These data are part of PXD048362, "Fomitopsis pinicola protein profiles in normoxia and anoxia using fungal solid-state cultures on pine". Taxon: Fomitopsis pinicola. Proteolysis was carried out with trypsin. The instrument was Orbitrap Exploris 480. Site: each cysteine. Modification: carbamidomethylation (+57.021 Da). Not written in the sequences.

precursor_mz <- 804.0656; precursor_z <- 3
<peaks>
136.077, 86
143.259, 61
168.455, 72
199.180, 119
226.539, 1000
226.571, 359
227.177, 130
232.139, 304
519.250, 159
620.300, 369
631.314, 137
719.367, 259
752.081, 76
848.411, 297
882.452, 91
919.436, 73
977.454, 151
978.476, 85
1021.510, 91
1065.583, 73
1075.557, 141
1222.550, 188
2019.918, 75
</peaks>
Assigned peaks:
  199.18 a2
  227.18 b2
  232.14 y2
  519.25 y5
  620.30 y6
  631.31 b6
  719.37 y7
  848.41 y8
  977.45 y9
  1075.56 b10
  1222.55 y12
Match: ILGEAM[+15.9949]PFSIIGSTEEVTTADGR (0.90)
PTMs: oxidation on M6 | Molecular formula: C103H168N26O38S | Error: +0.7 ppm | From protein: Septin-type G domain-containing protein (FOMPIDRAFT_1170470, S8DQJ7) | Protein positions: 223-245 | Observed mass: 2409.175 Da